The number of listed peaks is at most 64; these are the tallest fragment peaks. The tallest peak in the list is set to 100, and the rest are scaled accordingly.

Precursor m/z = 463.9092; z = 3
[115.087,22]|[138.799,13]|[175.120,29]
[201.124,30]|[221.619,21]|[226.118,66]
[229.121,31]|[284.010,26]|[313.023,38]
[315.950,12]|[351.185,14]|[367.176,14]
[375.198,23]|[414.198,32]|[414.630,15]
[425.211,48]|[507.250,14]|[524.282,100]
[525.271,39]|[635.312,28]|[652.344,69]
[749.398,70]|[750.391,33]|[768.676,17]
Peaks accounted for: y1 +R (175.120) | y3 +SY (425.211) | y4 +V (524.282) | y5 +Q (652.344) | y6 +P (749.398) | y6^2 (375.198) | b2 +VE (229.121) | b4 +AN (414.198) | y4-NH3 (507.250) | y5-NH3 (635.312) | a2 (201.124) | internal PQ (226.118)
Matches:
* VEANVGAPQVSYR, probability 0.99
Elemental formula: C60H96N18O20
Error: +0.7 ppm
Explained intensity: 67%
Backbone bonds with an ion: 7 of 12
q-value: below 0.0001
From protein: Elongation factor G (fusA, Q04MH7)
Protein positions: 470-482
Precursor neutral mass: 1388.706 Da
Residues the ladder does not order: V1-E2, A3-N4, V5-A7, S11-Y12

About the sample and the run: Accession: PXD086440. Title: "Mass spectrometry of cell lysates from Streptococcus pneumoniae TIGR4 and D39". Species listed for the study: Streptococcus pneumoniae TIGR4 and Streptococcus pneumoniae D39. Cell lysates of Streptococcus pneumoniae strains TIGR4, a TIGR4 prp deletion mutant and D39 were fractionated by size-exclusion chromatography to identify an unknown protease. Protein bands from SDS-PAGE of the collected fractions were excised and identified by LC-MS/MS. The sample was digested using trypsin. Mass spectrometer used: Q Exactive HF.